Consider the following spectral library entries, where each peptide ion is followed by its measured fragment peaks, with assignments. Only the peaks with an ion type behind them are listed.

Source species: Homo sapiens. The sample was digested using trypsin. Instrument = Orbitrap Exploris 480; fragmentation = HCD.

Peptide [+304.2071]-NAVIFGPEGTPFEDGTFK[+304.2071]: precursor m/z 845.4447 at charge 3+
120.081 71 imm(F)
155.082 30 int. GP
187.071 13 int. EG
217.134 31 int. PF-CO
227.103 16 int. PE
245.128 18 int. PF
284.124 27 int. GPE
305.215 40 intact tag
419.257 16 b1+
451.319 51 y1+
462.301 15 a2+
489.199 19 int. PFED
490.295 52 b2+
561.366 15 a3+
589.363 100 b3+
598.389 26 y2+
702.446 73 b4+
756.459 29 y4+
849.513 33 b5+
871.489 19 y5+
906.538 24 b6+
ID confidence: 99%

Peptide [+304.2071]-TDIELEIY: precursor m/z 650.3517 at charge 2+
136.076 11 imm(Y)
182.081 10 y1+
215.139 9 int. IE-CO
225.124 2 int. IE-H2O
243.134 10 int. IE
295.166 6 y2+
305.215 7 intact tag
406.262 4 b1+
521.290 50 b2+
606.379 5 a3+
634.373 34 b3+
735.422 11 a4+
763.416 100 b4+
848.506 3 a5+
876.500 21 b5+
977.547 4 a6+
1005.543 10 b6+
ID confidence: 99%